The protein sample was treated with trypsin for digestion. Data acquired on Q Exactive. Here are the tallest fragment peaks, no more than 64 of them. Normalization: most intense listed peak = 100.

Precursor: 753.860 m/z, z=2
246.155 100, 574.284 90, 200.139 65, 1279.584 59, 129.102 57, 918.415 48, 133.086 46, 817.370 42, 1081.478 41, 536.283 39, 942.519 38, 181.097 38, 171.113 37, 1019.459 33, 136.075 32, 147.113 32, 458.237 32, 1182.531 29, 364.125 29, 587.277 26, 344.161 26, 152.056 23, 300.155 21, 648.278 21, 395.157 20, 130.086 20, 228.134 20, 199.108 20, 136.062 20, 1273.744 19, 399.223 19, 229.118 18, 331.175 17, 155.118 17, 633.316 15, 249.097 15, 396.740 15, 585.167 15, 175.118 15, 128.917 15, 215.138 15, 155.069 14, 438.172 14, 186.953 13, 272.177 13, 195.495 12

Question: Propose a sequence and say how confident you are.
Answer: NLPTYTTEEPDAR (confident, 99%)

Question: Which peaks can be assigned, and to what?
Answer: 136.08 immonium Y, 175.12 y1+, 200.14 a2+, 228.13 b2+, 246.16 y2+, 344.16 y3-NH3+, 458.24 y4+, 587.28 y5+, 817.37 y7+, 918.42 y8+, 1081.48 y9+, 1182.53 y10+, 1279.58 y11+

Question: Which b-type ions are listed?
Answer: b2.

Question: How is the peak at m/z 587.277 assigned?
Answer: Assignment for m/z 587.277: y5+, i.e. the last 5 residues (EPDAR), charge 1+.